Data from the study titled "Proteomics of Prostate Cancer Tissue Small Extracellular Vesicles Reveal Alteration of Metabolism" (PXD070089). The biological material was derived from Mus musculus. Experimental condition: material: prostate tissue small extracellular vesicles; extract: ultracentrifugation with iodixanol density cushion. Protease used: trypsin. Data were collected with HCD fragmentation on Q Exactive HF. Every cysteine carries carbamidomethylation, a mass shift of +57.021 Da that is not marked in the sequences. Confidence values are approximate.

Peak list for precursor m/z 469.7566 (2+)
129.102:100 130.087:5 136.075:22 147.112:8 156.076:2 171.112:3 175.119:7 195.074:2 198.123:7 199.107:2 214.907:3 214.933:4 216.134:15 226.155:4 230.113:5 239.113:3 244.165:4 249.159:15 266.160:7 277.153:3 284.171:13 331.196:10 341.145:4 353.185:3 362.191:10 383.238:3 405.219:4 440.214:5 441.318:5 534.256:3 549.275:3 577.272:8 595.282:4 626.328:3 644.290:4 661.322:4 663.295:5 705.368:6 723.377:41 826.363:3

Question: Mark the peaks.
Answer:
147.11	y1+ +K
284.17	y2+ +H
383.24	y3+ +V
626.33	y5+ +NE
723.38	y6+ +P
362.19	y6++
216.13	b2+ +SK
129.10	y1-H2O+
130.09	y1-NH3+
266.16	y2-H2O+
705.37	y6-H2O+
353.19	y6-H2O++
198.12	b2-H2O+
199.11	b2-NH3+
341.15	internal PNE
440.21	internal PNEV
577.27	internal PNEVH

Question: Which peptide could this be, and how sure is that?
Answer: SKPNEVHK - 99%

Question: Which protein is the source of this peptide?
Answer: Immunoglobulin heavy constant mu (Ighm, P01872), residues 320 to 327.